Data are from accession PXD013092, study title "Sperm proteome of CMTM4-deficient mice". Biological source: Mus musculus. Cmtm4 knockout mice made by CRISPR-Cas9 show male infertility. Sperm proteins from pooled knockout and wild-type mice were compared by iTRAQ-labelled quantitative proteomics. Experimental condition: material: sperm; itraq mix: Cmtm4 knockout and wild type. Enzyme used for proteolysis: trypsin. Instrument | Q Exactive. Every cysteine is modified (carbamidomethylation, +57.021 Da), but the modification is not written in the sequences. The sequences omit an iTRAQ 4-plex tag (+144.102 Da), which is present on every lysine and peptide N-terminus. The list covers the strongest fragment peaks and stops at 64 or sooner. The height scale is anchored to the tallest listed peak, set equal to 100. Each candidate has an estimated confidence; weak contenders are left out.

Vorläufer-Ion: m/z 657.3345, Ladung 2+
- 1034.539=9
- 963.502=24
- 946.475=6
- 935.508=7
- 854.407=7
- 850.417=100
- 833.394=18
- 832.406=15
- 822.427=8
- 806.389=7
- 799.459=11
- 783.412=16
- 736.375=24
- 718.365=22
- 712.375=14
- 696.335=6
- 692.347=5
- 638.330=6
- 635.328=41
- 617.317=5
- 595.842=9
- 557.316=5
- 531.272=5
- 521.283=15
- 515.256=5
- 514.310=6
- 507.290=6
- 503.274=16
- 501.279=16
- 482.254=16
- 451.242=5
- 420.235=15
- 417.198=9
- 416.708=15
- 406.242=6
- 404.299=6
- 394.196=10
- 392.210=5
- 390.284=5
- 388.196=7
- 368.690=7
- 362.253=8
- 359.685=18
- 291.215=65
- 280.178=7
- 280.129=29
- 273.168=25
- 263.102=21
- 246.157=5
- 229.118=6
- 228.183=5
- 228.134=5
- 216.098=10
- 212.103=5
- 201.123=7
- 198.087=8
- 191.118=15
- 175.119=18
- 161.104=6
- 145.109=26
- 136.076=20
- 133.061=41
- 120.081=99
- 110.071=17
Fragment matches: 133.061 y1, 280.129 y2, 273.168 b1, 420.235 b2, 521.283 b3, 635.328 b4, 736.375 b5, 850.417 b6, 963.502 b7, 1034.539 b8, 263.102 y2-NH3, 503.274 b3-H2O, 617.317 b4-H2O, 718.365 b5-H2O, 832.406 b6-H2O, 833.394 b6-NH3, 946.475 b7-NH3, 822.427 a6, 935.508 a7, 198.087 TN-H2O internal, 216.098 TN internal, 228.134 NL internal, 120.081 imm F, 145.109 whole tag
Best candidate: QFTNTNLAFN
Confidence in the match: secure
Precursor error: +0.8 ppm; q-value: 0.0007; Specificity: one end was not made by the enzyme; Residues whose order the peaks leave open: none